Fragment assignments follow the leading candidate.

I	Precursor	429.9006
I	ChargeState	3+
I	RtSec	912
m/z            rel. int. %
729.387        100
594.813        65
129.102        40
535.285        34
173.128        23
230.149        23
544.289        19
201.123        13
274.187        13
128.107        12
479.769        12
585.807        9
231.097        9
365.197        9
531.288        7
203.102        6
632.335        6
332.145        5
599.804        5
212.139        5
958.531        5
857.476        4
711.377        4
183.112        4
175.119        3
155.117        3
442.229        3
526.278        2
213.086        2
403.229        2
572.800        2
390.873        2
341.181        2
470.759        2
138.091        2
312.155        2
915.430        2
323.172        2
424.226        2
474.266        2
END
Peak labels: y1 175.12, y2 274.19, y3 403.23, y4 474.27, y5 531.29, y6 632.34, y7 729.39, y7^2 365.20, y8 857.48, y9 958.53, y9^2 479.77, y10^2 544.29, y11^2 594.81, b2 201.12, y7-18 711.38, y9-18^2 470.76, y10-18^2 535.29, y11-18^2 585.81, b2-18 183.11, b3-18 312.16, a2 173.13, prec-17^3 424.23, int TE-28 203.10, int TK-18 212.14, int TE-18 213.09, int TK 230.15, int TE 231.10, int TET 332.15
Leading candidate: VTETKPTGAEVR (0.99)
Formula: C54H94N16O20
Monoisotopic mass: 1286.6830 Da
Mass error: -2.4 ppm
Explained intensity: 84%
Bonds covered: 11 of 11
Residues whose order the peaks leave open: none

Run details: Sample conditions: run type: standard. How were the ions fragmented? By HCD. Origin: chemical peptide synthesis.